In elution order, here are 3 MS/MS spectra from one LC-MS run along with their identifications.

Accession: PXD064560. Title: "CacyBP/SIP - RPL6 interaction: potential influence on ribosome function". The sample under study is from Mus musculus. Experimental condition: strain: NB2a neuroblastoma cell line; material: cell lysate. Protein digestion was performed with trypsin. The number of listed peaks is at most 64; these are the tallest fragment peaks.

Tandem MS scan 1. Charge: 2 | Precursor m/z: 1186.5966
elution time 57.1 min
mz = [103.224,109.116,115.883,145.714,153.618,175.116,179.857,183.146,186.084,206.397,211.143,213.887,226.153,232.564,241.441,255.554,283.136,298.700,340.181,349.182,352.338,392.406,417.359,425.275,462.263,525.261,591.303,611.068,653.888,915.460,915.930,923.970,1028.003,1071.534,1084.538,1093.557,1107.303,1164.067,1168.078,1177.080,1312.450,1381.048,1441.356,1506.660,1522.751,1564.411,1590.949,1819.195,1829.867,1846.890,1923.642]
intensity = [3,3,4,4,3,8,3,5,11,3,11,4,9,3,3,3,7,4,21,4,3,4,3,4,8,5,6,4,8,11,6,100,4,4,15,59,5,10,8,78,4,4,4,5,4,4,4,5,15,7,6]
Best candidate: GQPLEPKVYTMGPPREELSSR as its M+1 isotope - 0.90
PTMs: none | Neutral mass: 2371.179 Da (M+1 peak)
Peak identities: 175.116 is y1 +R; 349.182 is y3 +SS; 462.263 is y4 +L; 591.303 is y5 +E; 923.970 is y16++; 1093.557 is y19++ +PLE; 186.084 is b2 +GQ; 283.136 is b3 +P; 525.261 is b5 +LE; 1829.867 is y16-NH3; 915.460 is y16-NH3++; 1084.538 is y19-H2O++; 1177.080 is parent-H2O++; 183.146 is int PL-CO; 211.143 is int PL; 226.153 is int PK; 340.181 is int PLE

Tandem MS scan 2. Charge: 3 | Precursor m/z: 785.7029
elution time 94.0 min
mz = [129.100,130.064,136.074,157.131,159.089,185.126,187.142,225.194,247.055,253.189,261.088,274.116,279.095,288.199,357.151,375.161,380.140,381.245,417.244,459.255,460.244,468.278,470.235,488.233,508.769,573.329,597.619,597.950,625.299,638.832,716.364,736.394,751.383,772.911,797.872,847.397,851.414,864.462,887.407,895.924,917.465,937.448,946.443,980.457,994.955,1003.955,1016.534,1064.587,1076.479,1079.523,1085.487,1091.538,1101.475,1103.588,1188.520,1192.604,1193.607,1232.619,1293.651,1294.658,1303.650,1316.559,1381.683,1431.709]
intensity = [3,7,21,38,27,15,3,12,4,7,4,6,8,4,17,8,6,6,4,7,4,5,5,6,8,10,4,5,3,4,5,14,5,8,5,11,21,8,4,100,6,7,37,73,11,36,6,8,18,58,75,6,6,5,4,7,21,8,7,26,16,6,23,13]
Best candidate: AIYDTPC(+45.99)IQAESDKWQQALK as its M+1 isotope - 0.99
PTMs: methylthio (MMTS) blocking on C7 | Neutral mass: 2354.087 Da (M+1 peak)
Peak identities: 1016.534 is y8; 508.769 is y8++; 1103.588 is y9 +S; 1232.619 is y10 +E; 1303.650 is y11 +A; 1431.709 is y12 +Q; 716.364 is y12++; 772.911 is y13++ +I; 847.397 is y14++ +C(+45.99); 895.924 is y15++ +P; 946.443 is y16++ +T; 1003.955 is y17++ +D; 1085.487 is y18++ +Y; 185.126 is b2 +AI; 129.100 is y1-H2O; 887.407 is y15-NH3++; 937.448 is y16-H2O++; 994.955 is y17-H2O++; 1076.479 is y18-H2O++; 157.131 is a2; 247.055 is int PC(+45.99); 279.095 is int YD; 380.140 is int YDT; 136.074 is imm(Y); 159.089 is imm(W)

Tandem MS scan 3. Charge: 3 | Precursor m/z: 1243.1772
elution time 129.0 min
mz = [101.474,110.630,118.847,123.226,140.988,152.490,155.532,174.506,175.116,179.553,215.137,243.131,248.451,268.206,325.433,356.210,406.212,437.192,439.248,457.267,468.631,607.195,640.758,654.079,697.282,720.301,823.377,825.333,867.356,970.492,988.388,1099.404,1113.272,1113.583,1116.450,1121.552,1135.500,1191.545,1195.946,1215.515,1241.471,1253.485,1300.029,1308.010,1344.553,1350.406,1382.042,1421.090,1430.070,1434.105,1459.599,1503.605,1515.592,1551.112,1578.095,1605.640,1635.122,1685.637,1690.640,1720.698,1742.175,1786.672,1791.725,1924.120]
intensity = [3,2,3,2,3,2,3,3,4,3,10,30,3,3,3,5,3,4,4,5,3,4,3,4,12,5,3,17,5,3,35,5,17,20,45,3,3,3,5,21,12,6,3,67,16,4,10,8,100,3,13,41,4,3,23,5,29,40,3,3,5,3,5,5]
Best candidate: LEITNC(+45.99)FPFPQHTEDDADFDEVQYQMEMMR as its M+2 isotope - 0.99
PTMs: methylthio (MMTS) blocking on C6 | Neutral mass: 3726.510 Da (M+2 peak)
Peak identities: 175.116 is y1 +R; 437.192 is y3 +MM; 697.282 is y5 +ME; 825.333 is y6 +Q; 988.388 is y7 +Y; 1116.450 is y8 +Q; 1215.515 is y9 +V; 1344.553 is y10 +E; 1459.599 is y11 +D; 1308.010 is y21++; 1430.070 is y23++ +PF; 1503.605 is y24++ +F; 1578.095 is y25++ +C(+45.99); 1635.122 is y26++ +N; 1685.637 is y27++ +T; 1742.175 is y28++ +I; 243.131 is b2 +LE; 356.210 is b3 +I; 457.267 is b4 +T; 720.301 is b6 +NC(+45.99); 867.356 is b7 +F; 1099.404 is y8-NH3; 1421.090 is y23-H2O++; 439.248 is b4-H2O; 215.137 is a2